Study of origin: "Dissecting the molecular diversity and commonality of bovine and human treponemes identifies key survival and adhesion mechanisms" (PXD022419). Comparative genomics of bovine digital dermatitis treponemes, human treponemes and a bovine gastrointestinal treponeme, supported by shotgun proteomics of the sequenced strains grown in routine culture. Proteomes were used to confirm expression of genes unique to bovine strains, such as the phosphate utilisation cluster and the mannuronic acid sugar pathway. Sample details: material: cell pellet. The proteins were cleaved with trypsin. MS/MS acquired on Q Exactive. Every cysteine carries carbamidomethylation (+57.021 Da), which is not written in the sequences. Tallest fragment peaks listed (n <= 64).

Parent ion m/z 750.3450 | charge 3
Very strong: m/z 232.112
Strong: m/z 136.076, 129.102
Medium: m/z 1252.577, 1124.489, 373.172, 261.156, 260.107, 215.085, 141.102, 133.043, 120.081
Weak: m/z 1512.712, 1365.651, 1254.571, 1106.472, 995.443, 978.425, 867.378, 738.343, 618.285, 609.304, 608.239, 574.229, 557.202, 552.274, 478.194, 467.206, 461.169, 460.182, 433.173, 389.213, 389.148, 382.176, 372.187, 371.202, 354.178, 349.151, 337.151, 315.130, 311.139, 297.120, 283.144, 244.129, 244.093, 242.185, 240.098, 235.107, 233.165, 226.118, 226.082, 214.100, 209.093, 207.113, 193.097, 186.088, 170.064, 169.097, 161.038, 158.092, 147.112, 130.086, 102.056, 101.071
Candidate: CVENAYFIKEQEEGYQNK - almost certain, 99%
Mods: only the fixed ones; Mass error: +1.1 ppm; Matched intensity: 81%; Cleavages seen: 15 of 17; Protein: Tyrosine phenol-lyase (tpl, A0A0B7GY79); Residues: 224-241
Fragment annotation: 147.112 y1 +K, 261.156 y2 +N, 389.213 y3 +Q, 552.274 y4 +Y, 609.304 y5 +G, 738.343 y6 +E, 867.378 y7 +E, 995.443 y8 +Q, 1124.489 y9 +E, 1252.577 y10 +K, 1365.651 y11 +I, 1512.712 y12 +F, 260.107 b2 +CV, 389.148 b3 +E, 574.229 b5 +NA, 1254.571 b10, 129.102 y1-H2O, 130.086 y1-NH3, 244.129 y2-NH3, 371.202 y3-H2O, 372.187 y3-NH3, 978.425 y8-NH3, 1106.472 y9-H2O, 618.285 y10-NH3²⁺, 557.202 b5-NH3, 133.043 a1, 232.112 a2, 158.092 internal NA-CO, 186.088 internal NA, 207.113 internal AY-CO, 226.082 internal EN-H2O, 235.107 internal AY, 242.185 internal IK, 244.093 internal EN, 283.144 internal YF-CO, 297.120 internal ENA-H2O, 311.139 internal YF, 315.130 internal ENA, 349.151 internal NAY, 382.176 internal AYF, 478.194 internal ENAY, 101.071 immonium Q, 102.056 immonium E, 120.081 immonium F, 136.076 immonium Y